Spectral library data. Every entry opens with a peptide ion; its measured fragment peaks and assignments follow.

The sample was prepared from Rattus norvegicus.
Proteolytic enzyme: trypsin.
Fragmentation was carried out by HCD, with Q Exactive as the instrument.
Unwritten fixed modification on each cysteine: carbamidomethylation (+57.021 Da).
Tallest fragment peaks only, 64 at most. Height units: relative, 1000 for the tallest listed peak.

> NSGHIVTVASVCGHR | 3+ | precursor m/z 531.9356
529.229 : 1000 y4, 715.329 : 670 y6, 786.366 : 558 y7, 159.113 : 353 int(SV-CO)
175.119 : 350 y1, 691.352 : 348 b7-H2O, 369.200 : 342 y3, 709.362 : 319 b7
628.297 : 280 y5, 396.163 : 215 b4, 509.245 : 214 b5, 608.313 : 180 b6
808.426 : 151 b8, 790.414 : 149 b8-H2O, 288.203 : 143, 173.128 : 124 int(VT-CO)
853.379 : 118, 948.489 : 104 b10-H2O, 986.482 : 102 y9, 638.290 : 89
504.259 : 86, 202.082 : 84 b2, 313.186 : 83, 185.165 : 80
879.461 : 77 b9, 419.170 : 77, 885.426 : 77 y8, 201.123 : 75 int(VT)
195.088 : 70 int(GH), 674.324 : 69, 187.107 : 68 int(SV), 358.169 : 68 y6++
171.149 : 68, 199.144 : 67, 512.205 : 66 y4-NH3, 200.140 : 65
174.088 : 64 a2, 240.133 : 62 int(VAS-H2O), 368.167 : 60 a4, 481.247 : 60
265.118 : 60 y4++, 801.421 : 58, 769.343 : 54 y7-NH3, 308.173 : 53 int(GHI)
147.113 : 53, 312.177 : 52 y2, 314.658 : 47, 698.303 : 45 y6-NH3
966.486 : 44 b10, 865.424 : 43, 395.206 : 43 int(SGHI), 213.691 : 41
591.292 : 41 b6-NH3, 773.389 : 40, 355.119 : 40 int(CGH), 157.133 : 39
379.135 : 39 b4-NH3, 258.146 : 38 int(VAS), 949.479 : 38 b10-NH3, 768.347 : 38 y7-H2O
695.361 : 37, 1085.558 : 36 y10, 492.219 : 36 b5-NH3, 665.335 : 35
Estimated confidence: very high

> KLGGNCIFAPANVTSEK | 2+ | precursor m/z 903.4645
886.444 : 1000, 845.436 : 715 y8, 424.254 : 591, 885.458 : 502
311.171 : 501, 961.492 : 478 b9, 1063.541 : 460 y10, 242.150 : 459
329.181 : 433, 379.208 : 420, 442.266 : 415, 464.235 : 377 y4
916.483 : 308 y9, 363.189 : 269 y3, 941.510 : 260, 314.208 : 187
743.392 : 187 b7, 175.120 : 181, 147.113 : 181 y1, 425.240 : 163
417.264 : 162, 537.339 : 157, 300.818 : 153, 890.461 : 150 b8
201.124 : 149, 555.352 : 144, 463.205 : 142, 283.140 : 139 int(PAN)
1293.651 : 138, 308.124 : 136, 512.271 : 129, 416.263 : 127
382.211 : 121 int(PANV), 1564.723 : 120 y15, 1243.615 : 117 b12, 894.963 : 112 prec-NH3++
1565.753 : 110, 276.156 : 107 y2, 663.322 : 103, 1176.624 : 102 y11
527.356 : 100, 401.239 : 100, 216.097 : 95, 1342.695 : 93 b13
715.398 : 90, 287.135 : 88, 538.270 : 87, 1336.637 : 85 y12
1129.572 : 84 b11, 350.120 : 83, 217.082 : 83, 630.301 : 80 b6
640.338 : 78, 511.285 : 77, 1135.583 : 75, 258.145 : 73 y2-H2O
389.125 : 73 int(GGNC), 677.347 : 73 y6, 296.197 : 72, 227.177 : 72
312.158 : 72, 827.424 : 70 y8-H2O, 645.299 : 70, 1678.825 : 68
Estimated confidence: very high